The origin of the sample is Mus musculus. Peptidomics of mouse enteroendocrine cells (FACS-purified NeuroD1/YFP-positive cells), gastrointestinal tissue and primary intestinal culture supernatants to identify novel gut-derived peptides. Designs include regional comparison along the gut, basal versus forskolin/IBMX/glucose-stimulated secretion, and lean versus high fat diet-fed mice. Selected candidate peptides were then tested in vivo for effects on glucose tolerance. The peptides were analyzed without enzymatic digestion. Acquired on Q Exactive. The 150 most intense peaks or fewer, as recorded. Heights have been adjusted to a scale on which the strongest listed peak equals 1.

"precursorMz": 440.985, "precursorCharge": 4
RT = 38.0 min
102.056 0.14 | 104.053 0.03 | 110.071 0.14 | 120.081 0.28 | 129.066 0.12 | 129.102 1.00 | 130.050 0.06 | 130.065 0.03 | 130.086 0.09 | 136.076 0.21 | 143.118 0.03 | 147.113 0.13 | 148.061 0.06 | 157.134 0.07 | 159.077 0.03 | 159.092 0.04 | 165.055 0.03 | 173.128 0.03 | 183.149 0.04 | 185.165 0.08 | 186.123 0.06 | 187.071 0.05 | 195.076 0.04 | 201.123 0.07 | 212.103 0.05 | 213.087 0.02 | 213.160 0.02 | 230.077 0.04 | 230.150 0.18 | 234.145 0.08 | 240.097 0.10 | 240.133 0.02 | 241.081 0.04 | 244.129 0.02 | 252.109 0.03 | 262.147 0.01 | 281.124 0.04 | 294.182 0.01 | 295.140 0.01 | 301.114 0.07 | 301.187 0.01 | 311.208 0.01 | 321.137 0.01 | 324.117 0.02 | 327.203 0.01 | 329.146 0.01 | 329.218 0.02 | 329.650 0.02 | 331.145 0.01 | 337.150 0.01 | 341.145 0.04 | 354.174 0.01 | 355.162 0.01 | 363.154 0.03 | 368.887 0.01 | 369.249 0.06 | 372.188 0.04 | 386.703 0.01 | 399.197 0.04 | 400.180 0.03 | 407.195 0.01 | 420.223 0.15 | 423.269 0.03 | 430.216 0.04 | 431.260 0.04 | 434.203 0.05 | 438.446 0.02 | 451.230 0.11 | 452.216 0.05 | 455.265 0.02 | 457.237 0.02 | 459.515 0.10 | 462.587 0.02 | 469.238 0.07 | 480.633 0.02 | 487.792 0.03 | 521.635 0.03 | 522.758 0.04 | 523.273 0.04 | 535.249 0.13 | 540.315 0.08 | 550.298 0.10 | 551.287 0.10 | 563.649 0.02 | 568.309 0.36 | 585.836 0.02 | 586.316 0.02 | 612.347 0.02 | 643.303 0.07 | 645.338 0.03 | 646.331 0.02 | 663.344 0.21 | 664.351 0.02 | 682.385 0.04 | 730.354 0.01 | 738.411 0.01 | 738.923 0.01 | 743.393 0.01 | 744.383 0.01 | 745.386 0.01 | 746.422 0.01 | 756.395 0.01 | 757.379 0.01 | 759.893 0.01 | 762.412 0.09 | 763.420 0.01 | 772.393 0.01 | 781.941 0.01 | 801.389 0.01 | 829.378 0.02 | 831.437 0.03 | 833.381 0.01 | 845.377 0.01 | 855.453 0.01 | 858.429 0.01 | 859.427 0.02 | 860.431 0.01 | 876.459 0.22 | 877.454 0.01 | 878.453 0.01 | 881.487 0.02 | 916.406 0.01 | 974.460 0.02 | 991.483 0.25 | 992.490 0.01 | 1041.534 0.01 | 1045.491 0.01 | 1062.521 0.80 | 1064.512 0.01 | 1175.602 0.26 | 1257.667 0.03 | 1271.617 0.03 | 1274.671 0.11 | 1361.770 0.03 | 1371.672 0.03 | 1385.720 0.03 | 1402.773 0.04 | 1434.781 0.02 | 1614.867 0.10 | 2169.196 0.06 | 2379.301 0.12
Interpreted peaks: a1 102.056; y1-H2O 129.102; y1-NH3 130.086; y1 147.113; internal-AD-CO 159.077; W immonium 159.092; internal-VI-CO 185.165; internal-AD 187.071; internal-VI 213.160; internal-DN 230.077; internal-TK 230.150; y2 234.145; b2-H2O 240.097; b2-NH3 241.081; b4^2+ 244.129; internal-ADN 301.114; internal-TKV-H2O 311.208; internal-DNV 329.146; internal-TKV 329.218; b3-H2O 341.145; internal-ADNV 400.180; y3 420.223; y7-NH3^2+ 430.216; internal-DNVK 457.237; b4-H2O 469.238; y9-H2O^2+ 522.758; y4 535.249; b5-H2O 568.309; b5 586.316; y5-H2O 645.338; y5 663.344; y5 isotope 664.351; y6 762.412; y6 isotope 763.420; y7-NH3 859.427; y7-NH3 isotope 860.431; y7 876.459; y7 isotope 877.454; y8-NH3 974.460; y8 991.483; y8 isotope 992.490; y9-NH3 1045.491; y9 1062.521; y10 1175.602; y11 1274.671; y12 1402.773
Call: EQTKVIADNVKDWSK
Match probability: 99%
Intensity explained: 60%
Protein: Triosephosphate isomerase (Tpi1, P17751)
Residues: 146-160
Organism: Mus musculus
Residues whose order the peaks leave open: E1-T3